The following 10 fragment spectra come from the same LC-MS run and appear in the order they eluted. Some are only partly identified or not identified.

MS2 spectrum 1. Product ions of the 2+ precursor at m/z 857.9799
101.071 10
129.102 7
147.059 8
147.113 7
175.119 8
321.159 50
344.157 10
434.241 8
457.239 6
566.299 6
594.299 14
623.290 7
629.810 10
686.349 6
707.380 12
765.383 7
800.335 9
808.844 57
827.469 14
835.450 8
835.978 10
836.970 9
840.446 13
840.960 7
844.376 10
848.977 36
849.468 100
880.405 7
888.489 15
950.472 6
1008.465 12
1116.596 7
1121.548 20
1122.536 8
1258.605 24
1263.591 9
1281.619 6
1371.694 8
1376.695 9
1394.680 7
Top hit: KGLGSRVEGITASNLGR, probability 60%; or other, probability 40%
Peaks accounted for:
* 175.12 = y1
* 434.24 = b9-NH3(2+)
* 827.47 = b8
* 848.98 = p-H2O(2+)
* 849.47 = p-NH3(2+)
* 888.49 = y9
* 1116.60 = y11

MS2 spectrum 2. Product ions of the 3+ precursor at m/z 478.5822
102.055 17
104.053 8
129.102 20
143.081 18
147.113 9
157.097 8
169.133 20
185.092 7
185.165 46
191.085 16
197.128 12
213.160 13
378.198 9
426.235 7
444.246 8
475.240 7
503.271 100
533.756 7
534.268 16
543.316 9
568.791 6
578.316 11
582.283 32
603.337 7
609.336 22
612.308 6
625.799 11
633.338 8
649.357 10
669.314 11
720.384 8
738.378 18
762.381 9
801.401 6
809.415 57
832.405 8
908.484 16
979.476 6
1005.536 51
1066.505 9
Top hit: KDVTVEEVNAAMK, probability 90%
Calculated mass: 1432.7232 Da
Explained intensity: 17%
Taxon: Akkermansia muciniphila
Peaks accounted for:
* 102.06 = imm. E
* 104.05 = imm. M
* 129.10 = y1-H2O
* 147.11 = y1
* 426.24 = b4-H2O
* 444.25 = b4
* 534.27 = y5
* 543.32 = b5
* 633.34 = y6
* 762.38 = y7
* 801.40 = b7
Likely also present: LVSMPVAEGGYGKK (3+), giving b2 213.16, y6 609.34, y7 738.38, y8 809.42, y9 908.48, y10 1005.54

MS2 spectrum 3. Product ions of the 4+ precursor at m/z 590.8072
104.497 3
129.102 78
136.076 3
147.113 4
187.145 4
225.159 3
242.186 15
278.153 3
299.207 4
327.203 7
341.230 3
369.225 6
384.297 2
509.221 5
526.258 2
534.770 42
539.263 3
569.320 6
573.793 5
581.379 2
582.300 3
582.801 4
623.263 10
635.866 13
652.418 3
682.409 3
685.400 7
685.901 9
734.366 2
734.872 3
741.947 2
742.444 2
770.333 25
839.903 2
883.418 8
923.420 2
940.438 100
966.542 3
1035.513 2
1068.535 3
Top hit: RAIPMIYNKMDHEVQGAMKK, probability 60%; or other, probability 40%
Peaks accounted for:
* 129.10 = y1-H2O
* 136.08 = imm. Y
* 147.11 = y1
* 341.23 = b3
* 569.32 = b5
* 682.41 = b6
* 839.90 = y14(2+)

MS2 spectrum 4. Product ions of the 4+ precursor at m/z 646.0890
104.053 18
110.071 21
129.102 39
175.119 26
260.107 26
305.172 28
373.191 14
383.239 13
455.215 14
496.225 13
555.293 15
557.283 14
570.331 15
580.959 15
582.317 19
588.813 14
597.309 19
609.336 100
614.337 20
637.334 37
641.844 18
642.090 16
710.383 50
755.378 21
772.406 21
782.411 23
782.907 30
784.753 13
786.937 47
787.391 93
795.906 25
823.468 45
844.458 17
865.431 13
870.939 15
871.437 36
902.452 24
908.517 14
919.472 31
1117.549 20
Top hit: QTLEYMKDPIRTNPALTPEHVK, probability 90%
Calculated mass: 2580.3370 Da
Explained intensity: 62%
Taxon: Akkermansia muciniphila
Peaks accounted for:
* 104.05 = imm. M
* 110.07 = imm. H
* 129.10 = y1-H2O
* 305.17 = y5(2+)
* 383.24 = y3
* 455.22 = b4-NH3
* 496.23 = b8-H2O(2+)
* 588.81 = y20(4+)
* 609.34 = y5
* 641.84 = p-NH3(4+)
* 642.09 = p-NH3(4+) iso1
* 710.38 = y6
* 784.75 = y20(3+)
* 786.94 = y14(2+)
* 787.39 = b13-NH3(2+)
* 795.91 = b13(2+)
* 823.47 = y7
* 844.46 = y15(2+)
* 870.94 = b15-H2O(2+)
* 871.44 = b15-NH3(2+)
* 908.52 = y16(2+)

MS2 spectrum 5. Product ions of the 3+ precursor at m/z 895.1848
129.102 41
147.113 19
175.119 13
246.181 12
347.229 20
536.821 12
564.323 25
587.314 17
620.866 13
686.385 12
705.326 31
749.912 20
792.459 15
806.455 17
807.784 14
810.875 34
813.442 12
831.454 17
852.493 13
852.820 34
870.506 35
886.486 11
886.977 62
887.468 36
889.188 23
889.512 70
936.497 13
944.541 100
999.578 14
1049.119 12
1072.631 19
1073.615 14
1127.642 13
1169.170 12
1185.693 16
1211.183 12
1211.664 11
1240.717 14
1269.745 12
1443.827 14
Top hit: KGESGKVTLQVISNGLKPAQTTVTVK, probability 90%
Calculated mass: 2682.5280 Da
Explained intensity: 60%
Taxon: Akkermansia muciniphila
Peaks accounted for:
* 129.10 = y1-H2O
* 147.11 = y1
* 246.18 = y2
* 347.23 = y3
* 536.82 = y10(2+)
* 564.32 = b11(2+)
* 587.31 = b6
* 620.87 = b12(2+)
* 686.39 = b7
* 749.91 = b15(2+)
* 806.46 = b16(2+)
* 870.51 = b17(2+)
* 889.19 = p-H2O(3+)
* 889.51 = p-NH3(3+)
* 944.54 = y9
* 999.58 = y19(2+)
* 1049.12 = y20(2+)
* 1072.63 = y10
* 1127.64 = b11
* 1169.17 = b23(2+)
* 1211.18 = b24-NH3(2+)
* 1240.72 = b12
* 1443.83 = y14

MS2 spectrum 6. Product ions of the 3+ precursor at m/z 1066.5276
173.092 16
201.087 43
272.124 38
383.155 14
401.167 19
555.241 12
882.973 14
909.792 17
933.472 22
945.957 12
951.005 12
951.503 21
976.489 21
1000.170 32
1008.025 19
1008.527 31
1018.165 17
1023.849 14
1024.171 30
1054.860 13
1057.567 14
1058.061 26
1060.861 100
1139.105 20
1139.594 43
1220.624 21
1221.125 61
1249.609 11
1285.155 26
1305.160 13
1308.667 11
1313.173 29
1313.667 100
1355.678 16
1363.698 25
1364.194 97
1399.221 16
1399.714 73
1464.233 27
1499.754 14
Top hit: EAAEATGQYYVNHRWLGGMLTNMSTIRK, probability 90%
Calculated mass: 3196.5546 Da
Explained intensity: 44%
Taxon: Akkermansia muciniphila
Peaks accounted for:
* 173.09 = a2
* 201.09 = b2
* 272.12 = b3
* 383.16 = b4-H2O
* 401.17 = b4
* 555.24 = b6-H2O
* 933.47 = y8-NH3
* 951.01 = y16(2+)
* 951.50 = y16(2+) iso1
* 1008.03 = y17(2+)
* 1008.53 = y17(2+) iso1
* 1057.57 = y18(2+)
* 1058.06 = y18(2+) iso1
* 1060.86 = p-NH3(3+)
* 1139.11 = y19(2+)
* 1220.62 = y20(2+)
* 1308.67 = y12
* 1313.17 = y22(2+)
* 1363.70 = y23(2+)
* 1399.22 = y24(2+)

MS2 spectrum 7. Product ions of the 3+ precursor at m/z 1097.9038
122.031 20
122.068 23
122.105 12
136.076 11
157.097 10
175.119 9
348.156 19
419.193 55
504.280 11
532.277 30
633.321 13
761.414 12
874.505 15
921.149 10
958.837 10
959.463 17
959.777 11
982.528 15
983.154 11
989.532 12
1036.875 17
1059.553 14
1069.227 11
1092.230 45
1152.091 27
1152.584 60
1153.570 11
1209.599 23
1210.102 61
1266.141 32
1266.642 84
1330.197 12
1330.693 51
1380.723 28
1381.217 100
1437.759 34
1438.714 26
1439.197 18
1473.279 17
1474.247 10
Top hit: SPYAITKLDGEYYLNMFRAEGKINTAAVR, probability 90%
Calculated mass: 3290.6758 Da
Explained intensity: 60%
Taxon: Akkermansia muciniphila
Peaks accounted for:
* 136.08 = imm. Y
* 157.10 = a2
* 175.12 = y1
* 348.16 = b3
* 419.19 = b4
* 504.28 = a5
* 532.28 = b5
* 633.32 = b6
* 761.41 = b7
* 874.51 = b8
* 989.53 = b9
* 1092.23 = p-NH3(3+)
* 1152.09 = y20(2+)
* 1152.58 = y20(2+) iso1
* 1209.60 = y21(2+)
* 1210.10 = y21(2+) iso1
* 1266.14 = y22(2+)
* 1266.64 = y22(2+) iso1
* 1330.20 = y23(2+)
* 1380.72 = y24(2+)
* 1438.71 = b25(2+)
* 1474.25 = b26(2+)

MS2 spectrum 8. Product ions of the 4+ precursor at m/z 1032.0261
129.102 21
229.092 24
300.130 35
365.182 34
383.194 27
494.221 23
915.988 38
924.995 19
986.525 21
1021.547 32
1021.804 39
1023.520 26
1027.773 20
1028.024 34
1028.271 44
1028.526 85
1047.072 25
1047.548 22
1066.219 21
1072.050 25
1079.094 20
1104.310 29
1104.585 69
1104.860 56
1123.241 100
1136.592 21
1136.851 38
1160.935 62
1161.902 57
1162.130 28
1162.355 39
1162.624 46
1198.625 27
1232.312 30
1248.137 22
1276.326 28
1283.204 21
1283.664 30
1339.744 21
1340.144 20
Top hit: NGGAMTLLGNLPDHMTVFLGDKANGSLEINGGRLLMGQGR, probability 60%; or other, probability 40%
Peaks accounted for:
* 229.09 = b3
* 300.13 = b4
* 1027.77 = p-NH3(4+)
* 1028.02 = p-NH3(4+) iso1
* 1028.27 = p-NH3(4+) iso2
* 1028.53 = y29(3+)
* 1066.22 = y30(3+)
* 1072.05 = y21(2+)
* 1123.24 = y32(3+)
* 1160.94 = y33(3+)
* 1198.63 = y34(3+)
* 1232.31 = y35(3+)

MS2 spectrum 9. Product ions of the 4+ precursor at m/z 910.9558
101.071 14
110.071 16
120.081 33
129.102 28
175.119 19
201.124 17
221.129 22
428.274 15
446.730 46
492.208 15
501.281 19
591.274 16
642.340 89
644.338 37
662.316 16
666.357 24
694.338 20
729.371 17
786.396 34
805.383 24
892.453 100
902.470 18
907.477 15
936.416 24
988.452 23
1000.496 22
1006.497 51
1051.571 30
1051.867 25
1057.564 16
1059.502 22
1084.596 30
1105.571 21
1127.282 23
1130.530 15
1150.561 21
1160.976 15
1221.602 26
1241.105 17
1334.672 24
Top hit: TFDQVAITVADPDTIRSWSFGEVVNPETINYR, probability 90%
Calculated mass: 3639.7845 Da
Explained intensity: 38%
Taxon: Akkermansia muciniphila
Peaks accounted for:
* 101.07 = imm. Q
* 120.08 = imm. F
* 175.12 = y1
* 221.13 = a2
* 446.73 = y7(2+)
* 492.21 = b4
* 591.27 = b5
* 662.32 = b6
* 666.36 = y5
* 892.45 = y7
* 1000.50 = b18-NH3(2+)
* 1006.50 = y8
* 1105.57 = y9

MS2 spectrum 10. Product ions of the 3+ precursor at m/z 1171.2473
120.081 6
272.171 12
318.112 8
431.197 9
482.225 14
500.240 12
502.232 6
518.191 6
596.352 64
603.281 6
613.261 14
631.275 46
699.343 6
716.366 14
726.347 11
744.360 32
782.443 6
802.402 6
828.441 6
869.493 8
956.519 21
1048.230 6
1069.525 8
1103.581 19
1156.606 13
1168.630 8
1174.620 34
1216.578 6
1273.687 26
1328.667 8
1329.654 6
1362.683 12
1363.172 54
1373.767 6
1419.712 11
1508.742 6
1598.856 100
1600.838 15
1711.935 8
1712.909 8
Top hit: FDQNGLIPALAMDHITHEPLMLAYMNAESLR, probability 60%; or other, probability 40%
Peaks accounted for:
* 120.08 = imm. F
* 802.40 = y7-H2O
* 1362.68 = y24(2+)
* 1508.74 = y13
Likely also present: EAIGEMLPEVVAFSSSVPLNPR (2+), giving y2 272.17, y5 596.35, b6 631.28, b7 744.36, y9 956.52, b10 1069.53, y10 1103.58, y11 1174.62, y12 1273.69, y15 1598.86, y16 1711.94

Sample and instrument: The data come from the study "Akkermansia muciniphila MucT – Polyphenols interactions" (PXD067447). Sample organism: Akkermansia muciniphila ATCC BAA-835. Peptides were generated by digestion with trypsin. Peptides were fragmented with HCD and the spectra were recorded on Orbitrap Exploris 480.